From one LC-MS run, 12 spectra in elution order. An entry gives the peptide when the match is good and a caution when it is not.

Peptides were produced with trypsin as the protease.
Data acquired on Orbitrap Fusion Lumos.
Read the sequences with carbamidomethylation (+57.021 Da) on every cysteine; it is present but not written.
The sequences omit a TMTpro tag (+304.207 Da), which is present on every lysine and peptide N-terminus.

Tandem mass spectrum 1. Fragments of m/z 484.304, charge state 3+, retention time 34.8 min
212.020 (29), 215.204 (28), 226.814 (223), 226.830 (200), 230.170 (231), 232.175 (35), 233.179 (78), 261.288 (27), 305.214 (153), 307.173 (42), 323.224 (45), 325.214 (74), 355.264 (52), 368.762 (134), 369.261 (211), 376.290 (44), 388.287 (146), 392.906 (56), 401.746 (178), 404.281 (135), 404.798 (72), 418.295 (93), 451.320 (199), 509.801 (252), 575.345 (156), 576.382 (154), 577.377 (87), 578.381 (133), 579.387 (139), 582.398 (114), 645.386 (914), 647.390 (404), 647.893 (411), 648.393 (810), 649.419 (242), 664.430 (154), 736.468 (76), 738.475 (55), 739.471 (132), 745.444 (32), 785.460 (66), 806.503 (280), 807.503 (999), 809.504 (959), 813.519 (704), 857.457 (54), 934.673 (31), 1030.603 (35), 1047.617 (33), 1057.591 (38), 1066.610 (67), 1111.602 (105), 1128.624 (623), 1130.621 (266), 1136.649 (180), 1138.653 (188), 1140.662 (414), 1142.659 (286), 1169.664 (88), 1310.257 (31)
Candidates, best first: {"VGNARPTK": "85%"}
Mods: only the fixed ones | Monoisotopic mass: 1449.8913 Da | Share of listed intensity explained: 11% | Cleavages seen: 4 of 7 | Observed mass: 1449.890 Da | Residues the ladder does not order: G2-N3, A4-R5, P6-T7
Annotated peaks: 305.214 -> whole tag | 325.214 -> y3^2 | 376.290 -> a1 | 401.746 -> b5^2 | 404.281 -> b1 | 451.320 -> y1 | 575.345 -> b3 | 649.419 -> y3 | 785.460 -> b5-NH3 | 1030.603 -> y7-NH3 | 1047.617 -> y7

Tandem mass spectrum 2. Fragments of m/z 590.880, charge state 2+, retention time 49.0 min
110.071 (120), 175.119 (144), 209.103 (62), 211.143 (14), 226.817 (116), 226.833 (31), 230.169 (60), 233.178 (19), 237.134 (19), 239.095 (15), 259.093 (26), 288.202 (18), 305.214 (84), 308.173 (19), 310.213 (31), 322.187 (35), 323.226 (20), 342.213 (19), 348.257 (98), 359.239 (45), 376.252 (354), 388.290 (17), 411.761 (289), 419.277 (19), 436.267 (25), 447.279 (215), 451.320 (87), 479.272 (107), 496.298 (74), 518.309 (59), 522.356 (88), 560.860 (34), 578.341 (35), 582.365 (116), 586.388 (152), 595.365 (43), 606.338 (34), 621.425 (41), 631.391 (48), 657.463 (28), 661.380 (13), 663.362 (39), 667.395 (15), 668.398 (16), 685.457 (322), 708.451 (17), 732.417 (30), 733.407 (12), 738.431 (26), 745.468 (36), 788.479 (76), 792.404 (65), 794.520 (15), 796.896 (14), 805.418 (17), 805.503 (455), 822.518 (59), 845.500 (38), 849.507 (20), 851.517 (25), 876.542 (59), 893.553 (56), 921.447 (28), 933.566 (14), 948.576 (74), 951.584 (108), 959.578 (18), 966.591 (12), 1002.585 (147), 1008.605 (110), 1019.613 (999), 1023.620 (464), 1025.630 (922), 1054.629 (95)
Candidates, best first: {"APIVHALR": "99%"}
Mods: only the fixed ones | Monoisotopic mass: 1179.7413 Da | Share of listed intensity explained: 43% | Cleavages seen: 7 of 7 | Observed mass: 1179.745 Da | Residues the ladder does not order: none
Annotated peaks: 110.071 -> Imm-H | 175.119 -> y1 | 288.202 -> y2 | 305.214 -> whole tag | 308.173 -> internal VHA | 310.213 -> internal PIV | 322.187 -> internal HAL | 342.213 -> y3-NH3 | 348.257 -> a1 | 359.239 -> y3 | 376.252 -> b1 | 411.761 -> b5^2 | 447.279 -> b6^2 | 479.272 -> y4-NH3 | 496.298 -> y4 | 518.309 -> internal PIVHA | 578.341 -> y5-NH3 | 582.365 -> parent-NH3^2 | 586.388 -> b3 | 595.365 -> y5 | 631.391 -> internal PIVHAL | 657.463 -> a4 | 685.457 -> b4 | 708.451 -> y6 | 788.479 -> y7-NH3 | 794.520 -> a5 | 805.503 -> y7 | 822.518 -> b5 | 893.553 -> b6

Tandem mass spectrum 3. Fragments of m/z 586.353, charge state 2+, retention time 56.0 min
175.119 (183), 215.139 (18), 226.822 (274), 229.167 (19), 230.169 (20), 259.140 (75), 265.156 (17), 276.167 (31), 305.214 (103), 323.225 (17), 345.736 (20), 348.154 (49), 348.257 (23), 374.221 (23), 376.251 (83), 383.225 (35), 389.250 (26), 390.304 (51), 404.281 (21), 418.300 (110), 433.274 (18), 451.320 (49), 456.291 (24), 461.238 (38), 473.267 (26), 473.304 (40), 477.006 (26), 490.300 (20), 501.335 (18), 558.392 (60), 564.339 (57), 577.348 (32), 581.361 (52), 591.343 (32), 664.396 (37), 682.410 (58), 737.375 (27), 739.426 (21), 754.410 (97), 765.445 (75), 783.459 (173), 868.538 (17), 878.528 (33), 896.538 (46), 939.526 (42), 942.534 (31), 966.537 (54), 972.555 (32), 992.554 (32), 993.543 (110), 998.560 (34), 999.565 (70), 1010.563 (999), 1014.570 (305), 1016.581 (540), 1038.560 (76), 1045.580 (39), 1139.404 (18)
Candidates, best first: {"IYTTITR": "99%"}
Mods: only the fixed ones | Monoisotopic mass: 1170.6933 Da | Share of listed intensity explained: 28% | Cleavages seen: 6 of 6 | Observed mass: 1170.691 Da | Residues the ladder does not order: none
Annotated peaks: 175.119 -> y1 | 259.140 -> y2-NH3 | 276.167 -> y2 | 305.214 -> whole tag | 389.250 -> y3 | 390.304 -> a1 | 418.300 -> b1 | 473.267 -> y4-NH3 | 490.300 -> y4 | 577.348 -> parent-H2O^2 | 581.361 -> b2 | 591.343 -> y5 | 664.396 -> b3-H2O | 682.410 -> b3 | 737.375 -> y6-NH3 | 754.410 -> y6 | 765.445 -> b4-H2O | 783.459 -> b4 | 878.528 -> b5-H2O | 896.538 -> b5

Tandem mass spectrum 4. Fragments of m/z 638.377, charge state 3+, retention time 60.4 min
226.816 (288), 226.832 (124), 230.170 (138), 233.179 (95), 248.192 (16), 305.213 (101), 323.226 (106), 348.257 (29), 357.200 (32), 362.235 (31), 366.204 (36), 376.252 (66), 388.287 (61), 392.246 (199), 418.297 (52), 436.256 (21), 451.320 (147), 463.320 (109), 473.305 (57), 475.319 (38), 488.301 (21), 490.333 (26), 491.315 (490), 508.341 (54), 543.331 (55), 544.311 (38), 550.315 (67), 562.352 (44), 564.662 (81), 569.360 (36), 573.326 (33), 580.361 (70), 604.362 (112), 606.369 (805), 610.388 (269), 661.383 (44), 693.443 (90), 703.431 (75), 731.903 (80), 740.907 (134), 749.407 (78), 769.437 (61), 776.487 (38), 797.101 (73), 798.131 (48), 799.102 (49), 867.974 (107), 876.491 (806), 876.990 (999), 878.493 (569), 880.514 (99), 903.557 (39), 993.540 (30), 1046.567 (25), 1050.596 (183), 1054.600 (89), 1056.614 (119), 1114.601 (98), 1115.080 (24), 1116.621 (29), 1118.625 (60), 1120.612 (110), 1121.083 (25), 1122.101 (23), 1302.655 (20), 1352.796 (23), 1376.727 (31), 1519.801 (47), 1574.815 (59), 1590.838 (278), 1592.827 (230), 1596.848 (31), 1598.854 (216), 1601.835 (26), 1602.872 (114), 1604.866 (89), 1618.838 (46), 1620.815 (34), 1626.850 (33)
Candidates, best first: {"AGQTSMIARLEK": "90%"}
Mods: only the fixed ones | Monoisotopic mass: 1912.1061 Da | Share of listed intensity explained: 9% | Cleavages seen: 7 of 11 | Observed mass: 1912.109 Da | Residues the ladder does not order: G2-Q3, T4-S5, M6-I7, A8-R9
Annotated peaks: 305.213 -> whole tag | 348.257 -> a1 | 376.252 -> b1 | 451.320 -> y1 | 562.352 -> y2-H2O | 580.361 -> y2 | 693.443 -> y3 | 731.903 -> b11^2 | 749.407 -> b5 | 769.437 -> y11^2 | 903.557 -> y5-NH3 | 993.540 -> b7 | 1046.567 -> b8-H2O | 1352.796 -> y9

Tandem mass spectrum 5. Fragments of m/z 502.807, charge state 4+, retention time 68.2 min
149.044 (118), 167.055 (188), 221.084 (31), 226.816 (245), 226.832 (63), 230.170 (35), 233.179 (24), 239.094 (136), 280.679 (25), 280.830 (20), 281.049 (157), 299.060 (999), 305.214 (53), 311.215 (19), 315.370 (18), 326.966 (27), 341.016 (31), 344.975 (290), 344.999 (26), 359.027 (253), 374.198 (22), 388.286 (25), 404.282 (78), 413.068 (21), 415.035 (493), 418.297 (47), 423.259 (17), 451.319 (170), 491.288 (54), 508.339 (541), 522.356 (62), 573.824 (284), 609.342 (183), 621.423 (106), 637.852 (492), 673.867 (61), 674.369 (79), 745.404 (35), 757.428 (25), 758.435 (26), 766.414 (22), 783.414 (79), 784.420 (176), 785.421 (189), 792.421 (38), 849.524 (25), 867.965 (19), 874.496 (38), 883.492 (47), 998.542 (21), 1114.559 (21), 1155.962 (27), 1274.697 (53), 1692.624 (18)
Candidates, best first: {"RAIAEATEAGLLGK": "99%"}
Mods: only the fixed ones | Monoisotopic mass: 2007.1974 Da | Share of listed intensity explained: 30% | Cleavages seen: 7 of 13 | Observed mass: 2007.199 Da | Residues the ladder does not order: R1-E5, A6-E8
Annotated peaks: 305.214 -> whole tag | 311.215 -> y3^2 | 423.259 -> b5^2 | 451.319 -> y1 | 508.339 -> y2 | 573.824 -> b8^2 | 609.342 -> b9^2 | 621.423 -> y3 | 637.852 -> b10^2 | 1274.697 -> b10

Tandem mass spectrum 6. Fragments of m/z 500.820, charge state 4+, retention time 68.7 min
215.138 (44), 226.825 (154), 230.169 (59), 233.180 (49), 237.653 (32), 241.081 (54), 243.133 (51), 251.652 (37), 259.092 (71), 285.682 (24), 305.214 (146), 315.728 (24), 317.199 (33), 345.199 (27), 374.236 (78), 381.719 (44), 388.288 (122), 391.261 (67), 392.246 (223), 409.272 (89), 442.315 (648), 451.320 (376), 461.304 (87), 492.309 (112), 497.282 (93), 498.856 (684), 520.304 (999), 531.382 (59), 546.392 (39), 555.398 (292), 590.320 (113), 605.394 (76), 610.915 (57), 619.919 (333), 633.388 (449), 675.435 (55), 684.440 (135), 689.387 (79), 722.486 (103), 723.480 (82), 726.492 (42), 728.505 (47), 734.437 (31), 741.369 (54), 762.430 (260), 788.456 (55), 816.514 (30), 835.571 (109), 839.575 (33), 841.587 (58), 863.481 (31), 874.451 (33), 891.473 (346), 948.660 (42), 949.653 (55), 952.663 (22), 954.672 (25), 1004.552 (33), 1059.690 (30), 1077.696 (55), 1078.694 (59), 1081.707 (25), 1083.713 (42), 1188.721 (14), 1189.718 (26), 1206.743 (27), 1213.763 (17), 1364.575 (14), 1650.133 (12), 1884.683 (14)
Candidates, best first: {"SQLEEIIKK": "99%"}
Mods: only the fixed ones | Monoisotopic mass: 1999.2499 Da | Share of listed intensity explained: 70% | Cleavages seen: 8 of 8 | Observed mass: 1999.251 Da | Residues the ladder does not order: none
Annotated peaks: 215.138 -> internal LE-CO | 241.081 -> internal EE-H2O | 243.133 -> internal LE | 259.092 -> internal EE | 305.214 -> whole tag | 392.246 -> b1 | 442.315 -> y2^2 | 451.320 -> y1 | 492.309 -> a2 | 498.856 -> y3^2 | 520.304 -> b2 | 546.392 -> internal IK | 555.398 -> y4^2 | 605.394 -> a3 | 610.915 -> y5-H2O^2 | 619.919 -> y5^2 | 633.388 -> b3 | 675.435 -> y6-H2O^2 | 684.440 -> y6^2 | 734.437 -> a4 | 762.430 -> b4 | 863.481 -> a5 | 874.451 -> b5-NH3 | 891.473 -> b5 | 1004.552 -> b6

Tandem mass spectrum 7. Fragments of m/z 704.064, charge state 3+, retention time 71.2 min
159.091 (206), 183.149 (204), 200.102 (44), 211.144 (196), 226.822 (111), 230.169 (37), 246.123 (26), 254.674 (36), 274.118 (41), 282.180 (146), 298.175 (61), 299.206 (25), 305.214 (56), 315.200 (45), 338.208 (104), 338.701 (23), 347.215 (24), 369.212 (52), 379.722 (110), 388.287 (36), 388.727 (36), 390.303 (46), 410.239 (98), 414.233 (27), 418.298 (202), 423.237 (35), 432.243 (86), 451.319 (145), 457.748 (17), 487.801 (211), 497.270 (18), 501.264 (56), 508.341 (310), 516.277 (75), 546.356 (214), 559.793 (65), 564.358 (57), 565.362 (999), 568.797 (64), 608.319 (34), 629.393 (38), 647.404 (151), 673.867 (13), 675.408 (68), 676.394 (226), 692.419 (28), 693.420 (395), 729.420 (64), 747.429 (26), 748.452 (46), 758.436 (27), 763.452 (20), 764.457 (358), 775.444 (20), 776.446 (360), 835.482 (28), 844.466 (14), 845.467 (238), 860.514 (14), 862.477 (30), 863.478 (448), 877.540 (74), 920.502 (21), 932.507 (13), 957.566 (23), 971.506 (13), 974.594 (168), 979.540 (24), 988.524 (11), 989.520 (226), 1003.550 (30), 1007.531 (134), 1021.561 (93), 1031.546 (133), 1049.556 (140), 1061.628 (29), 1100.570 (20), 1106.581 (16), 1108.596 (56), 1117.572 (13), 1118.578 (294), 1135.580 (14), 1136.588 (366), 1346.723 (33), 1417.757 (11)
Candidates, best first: {"IQTESWSPLAQGGK": "99%"}
Mods: only the fixed ones | Monoisotopic mass: 2109.1715 Da | Share of listed intensity explained: 80% | Cleavages seen: 13 of 13 | Observed mass: 2109.170 Da | Residues the ladder does not order: none
Annotated peaks: 159.091 -> Imm-W | 183.149 -> internal PL-CO | 200.102 -> internal AQ | 211.144 -> internal PL | 246.123 -> internal SW-CO | 254.674 -> y2^2 | 274.118 -> internal SW | 282.180 -> internal PLA | 298.175 -> internal SPL | 305.214 -> whole tag | 338.701 -> y4-NH3^2 | 347.215 -> y4^2 | 369.212 -> internal SPLA | 390.303 -> a1 | 410.239 -> internal PLAQ | 418.298 -> b1 | 451.319 -> y1 | 487.801 -> y7^2 | 508.341 -> y2 | 546.356 -> b2 | 565.362 -> y3 | 629.393 -> b3-H2O | 647.404 -> b3 | 675.408 -> y4-H2O | 676.394 -> y4-NH3 | 693.420 -> y4 | 747.429 -> y5-NH3 | 748.452 -> a4 | 758.436 -> b4-H2O | 764.457 -> y5 | 776.446 -> b4 | 835.482 -> a5 | 845.467 -> b5-H2O | 860.514 -> y6-NH3 | 863.478 -> b5 | 877.540 -> y6 | 957.566 -> y7-NH3 | 974.594 -> y7 | 1021.561 -> a6 | 1031.546 -> b6-H2O | 1049.556 -> b6 | 1061.628 -> y8 | 1108.596 -> a7 | 1118.578 -> b7-H2O | 1136.588 -> b7 | 1346.723 -> b9 | 1417.757 -> b10

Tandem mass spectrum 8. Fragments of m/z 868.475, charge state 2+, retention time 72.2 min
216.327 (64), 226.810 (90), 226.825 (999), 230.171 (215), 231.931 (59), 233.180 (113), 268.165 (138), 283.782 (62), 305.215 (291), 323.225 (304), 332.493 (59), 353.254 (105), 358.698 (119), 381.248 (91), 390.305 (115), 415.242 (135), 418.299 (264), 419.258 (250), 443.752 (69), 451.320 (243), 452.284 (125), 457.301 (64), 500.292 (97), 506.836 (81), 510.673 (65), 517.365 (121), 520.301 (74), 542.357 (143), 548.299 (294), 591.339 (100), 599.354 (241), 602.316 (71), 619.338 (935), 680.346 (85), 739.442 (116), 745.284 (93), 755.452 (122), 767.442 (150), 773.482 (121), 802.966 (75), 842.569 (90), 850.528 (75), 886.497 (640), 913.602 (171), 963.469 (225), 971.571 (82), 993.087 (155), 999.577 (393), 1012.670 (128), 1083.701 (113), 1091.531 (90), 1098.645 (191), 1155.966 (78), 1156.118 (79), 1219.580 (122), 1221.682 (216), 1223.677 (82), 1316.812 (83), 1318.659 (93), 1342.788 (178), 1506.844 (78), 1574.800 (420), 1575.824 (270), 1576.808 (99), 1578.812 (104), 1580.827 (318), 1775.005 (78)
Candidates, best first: {"IVQQPGETWFAR": "90%"}
Mods: only the fixed ones | Monoisotopic mass: 1734.9378 Da | Share of listed intensity explained: 13% | Cleavages seen: 5 of 11 | Observed mass: 1734.935 Da | Residues the ladder does not order: P5-E7, T8-R12
Annotated peaks: 305.215 -> whole tag | 390.305 -> a1 | 418.299 -> b1 | 517.365 -> b2 | 680.346 -> y5 | 773.482 -> b4 | 963.469 -> y8 | 1091.531 -> y9 | 1219.580 -> y10 | 1318.659 -> y11

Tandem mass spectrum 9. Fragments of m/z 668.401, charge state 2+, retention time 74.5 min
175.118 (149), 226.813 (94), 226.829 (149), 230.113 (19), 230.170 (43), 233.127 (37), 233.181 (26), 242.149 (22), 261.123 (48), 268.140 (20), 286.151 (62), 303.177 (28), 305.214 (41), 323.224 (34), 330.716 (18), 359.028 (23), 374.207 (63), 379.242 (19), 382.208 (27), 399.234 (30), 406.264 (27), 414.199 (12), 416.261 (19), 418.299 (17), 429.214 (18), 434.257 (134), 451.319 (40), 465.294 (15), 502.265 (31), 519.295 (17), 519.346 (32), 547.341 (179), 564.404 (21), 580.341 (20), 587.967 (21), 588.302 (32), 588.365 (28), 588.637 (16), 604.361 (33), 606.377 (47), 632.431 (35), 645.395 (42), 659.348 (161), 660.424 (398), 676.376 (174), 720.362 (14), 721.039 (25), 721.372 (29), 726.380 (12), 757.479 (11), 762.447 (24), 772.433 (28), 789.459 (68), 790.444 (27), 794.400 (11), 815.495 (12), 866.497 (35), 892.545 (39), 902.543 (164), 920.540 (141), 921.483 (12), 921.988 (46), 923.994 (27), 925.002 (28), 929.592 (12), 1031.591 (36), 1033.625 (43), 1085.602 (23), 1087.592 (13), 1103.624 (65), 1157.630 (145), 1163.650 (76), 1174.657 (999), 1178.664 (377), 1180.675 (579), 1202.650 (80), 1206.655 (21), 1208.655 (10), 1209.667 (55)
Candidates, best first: {"ELLPYLQR": "99%"}
Mods: only the fixed ones | Monoisotopic mass: 1334.7883 Da | Share of listed intensity explained: 35% | Cleavages seen: 7 of 7 | Observed mass: 1334.787 Da | Residues the ladder does not order: none
Annotated peaks: 175.118 -> y1 | 286.151 -> y2-NH3 | 303.177 -> y2 | 305.214 -> whole tag | 374.207 -> internal LPY | 399.234 -> y3-NH3 | 406.264 -> a1 | 416.261 -> y3 | 434.257 -> b1 | 502.265 -> internal PYLQ | 519.346 -> a2 | 547.341 -> b2 | 632.431 -> a3 | 659.348 -> y5-NH3 | 660.424 -> b3 | 676.376 -> y5 | 757.479 -> b4 | 772.433 -> y6-NH3 | 789.459 -> y6 | 892.545 -> a5 | 902.543 -> y7 | 920.540 -> b5 | 1033.625 -> b6

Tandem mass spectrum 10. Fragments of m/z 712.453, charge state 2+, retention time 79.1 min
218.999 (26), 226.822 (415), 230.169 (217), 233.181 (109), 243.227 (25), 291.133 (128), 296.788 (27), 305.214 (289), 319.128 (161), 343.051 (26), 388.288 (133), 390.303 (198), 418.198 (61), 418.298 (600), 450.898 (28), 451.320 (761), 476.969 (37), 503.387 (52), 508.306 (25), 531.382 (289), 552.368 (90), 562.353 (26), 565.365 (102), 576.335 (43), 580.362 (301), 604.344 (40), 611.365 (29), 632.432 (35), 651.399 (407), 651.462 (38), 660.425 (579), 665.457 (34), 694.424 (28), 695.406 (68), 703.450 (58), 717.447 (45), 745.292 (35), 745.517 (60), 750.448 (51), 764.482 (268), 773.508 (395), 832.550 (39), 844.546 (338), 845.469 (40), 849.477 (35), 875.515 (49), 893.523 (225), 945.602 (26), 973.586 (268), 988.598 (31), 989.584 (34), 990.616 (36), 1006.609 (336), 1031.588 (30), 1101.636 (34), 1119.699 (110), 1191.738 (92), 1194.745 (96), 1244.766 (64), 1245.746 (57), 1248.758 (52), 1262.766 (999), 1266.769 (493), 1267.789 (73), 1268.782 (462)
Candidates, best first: {"LLELAEK": "75%", "ILEIAEK": "20%"}
I/L variants: identical fragment masses.
Observed mass: 1422.891 Da
Annotated peaks (top candidate): 305.214 -> whole tag | 390.303 -> a1 | 418.298 -> b1 | 451.320 -> y1 | 503.387 -> a2 | 531.382 -> b2 | 562.353 -> y2-H2O | 580.362 -> y2 | 632.432 -> a3 | 651.399 -> y3 | 660.425 -> b3 | 703.450 -> parent-H2O^2 | 745.517 -> a4 | 764.482 -> y4 | 773.508 -> b4 | 844.546 -> b5 | 875.515 -> y5-H2O | 893.523 -> y5 | 973.586 -> b6 | 988.598 -> y6-H2O | 989.584 -> y6-NH3 | 1006.609 -> y6

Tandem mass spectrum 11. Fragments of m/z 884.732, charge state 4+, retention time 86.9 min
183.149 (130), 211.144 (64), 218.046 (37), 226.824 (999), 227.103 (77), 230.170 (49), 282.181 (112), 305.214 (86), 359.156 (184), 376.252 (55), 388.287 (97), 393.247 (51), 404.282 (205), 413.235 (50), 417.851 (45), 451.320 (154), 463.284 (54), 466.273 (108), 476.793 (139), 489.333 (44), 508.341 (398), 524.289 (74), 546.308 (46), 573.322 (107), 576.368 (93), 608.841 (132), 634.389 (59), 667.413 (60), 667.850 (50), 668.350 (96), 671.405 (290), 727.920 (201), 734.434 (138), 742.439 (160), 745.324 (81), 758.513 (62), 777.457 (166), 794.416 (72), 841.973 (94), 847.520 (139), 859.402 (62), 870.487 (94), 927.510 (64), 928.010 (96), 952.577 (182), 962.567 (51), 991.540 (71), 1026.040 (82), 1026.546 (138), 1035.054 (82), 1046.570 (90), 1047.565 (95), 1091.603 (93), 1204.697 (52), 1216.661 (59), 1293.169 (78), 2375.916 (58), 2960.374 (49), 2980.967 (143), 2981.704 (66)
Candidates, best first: {"AIIGVMVESHLVEGNQSLESGEPLAYGK": "99%"}
Mods: only the fixed ones | Monoisotopic mass: 3534.8889 Da | Share of listed intensity explained: 42% | Cleavages seen: 17 of 27 | Observed mass: 3534.899 Da | Residues the ladder does not order: I3-V5, M6-S9, H10-L11, E19-E22, P23-L24
Annotated peaks: 282.181 -> internal PLA | 305.214 -> whole tag | 376.252 -> b1 | 451.320 -> y1 | 476.793 -> y6^2 | 489.333 -> b2 | 508.341 -> y2 | 671.405 -> y3 | 727.920 -> b11^2 | 742.439 -> y4 | 758.513 -> b5 | 777.457 -> b12^2 | 841.973 -> b13^2 | 870.487 -> b14^2 | 927.510 -> b15^2 | 928.010 -> b15^2 13C | 952.577 -> y6 | 991.540 -> b16^2 | 1026.040 -> b17-H2O^2 | 1026.546 -> b17-NH3^2 | 1035.054 -> b17^2 | 1091.603 -> b18^2 | 1204.697 -> b9

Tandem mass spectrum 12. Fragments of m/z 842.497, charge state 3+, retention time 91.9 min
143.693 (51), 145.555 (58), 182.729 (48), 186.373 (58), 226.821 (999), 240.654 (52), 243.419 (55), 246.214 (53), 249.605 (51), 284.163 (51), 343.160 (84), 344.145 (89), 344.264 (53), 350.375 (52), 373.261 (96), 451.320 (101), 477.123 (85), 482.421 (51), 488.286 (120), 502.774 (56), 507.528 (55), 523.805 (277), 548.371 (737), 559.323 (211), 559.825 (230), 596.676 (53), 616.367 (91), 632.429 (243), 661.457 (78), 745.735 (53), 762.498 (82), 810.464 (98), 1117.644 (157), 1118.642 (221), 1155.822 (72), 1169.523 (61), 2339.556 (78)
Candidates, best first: {"TLILDDAAIAGLEYTLPK": "90%"}
Mods: only the fixed ones | Monoisotopic mass: 2524.4649 Da | Share of listed intensity explained: 29% | Cleavages seen: 6 of 17 | Observed mass: 2524.469 Da | Residues the ladder does not order: T1-I3, L4-A8, I9-Y14
Annotated peaks: 344.145 -> internal LDD | 451.320 -> y1 | 548.371 -> y2 | 632.429 -> b3 | 661.457 -> y3 | 762.498 -> y4 | 1117.644 -> b8